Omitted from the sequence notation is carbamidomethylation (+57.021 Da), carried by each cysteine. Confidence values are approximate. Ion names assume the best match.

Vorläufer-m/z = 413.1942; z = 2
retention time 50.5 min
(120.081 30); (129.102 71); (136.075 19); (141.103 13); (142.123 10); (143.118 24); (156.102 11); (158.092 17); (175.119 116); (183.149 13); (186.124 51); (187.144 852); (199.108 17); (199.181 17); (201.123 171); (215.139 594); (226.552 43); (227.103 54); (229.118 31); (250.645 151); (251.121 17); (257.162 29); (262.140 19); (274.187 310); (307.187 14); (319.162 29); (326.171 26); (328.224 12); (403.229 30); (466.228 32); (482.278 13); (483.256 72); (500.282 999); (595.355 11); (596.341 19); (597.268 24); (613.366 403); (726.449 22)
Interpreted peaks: 262.140 y2+, 319.162 y3+, 466.228 y4+, 597.268 y5+, 229.118 b2+, 201.123 a2+, 120.081 immonium F
Best hit: DIMFGKD
Probability correct: 0.60
Measured neutral mass: 824.374 Da

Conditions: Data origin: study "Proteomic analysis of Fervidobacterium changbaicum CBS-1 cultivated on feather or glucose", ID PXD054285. The sample is from Fervidobacterium changbaicum. Sample details: strain: CBS-1; genome: CP026721. The peptides result from digestion with trypsin. Source instrument: Orbitrap Exploris 480.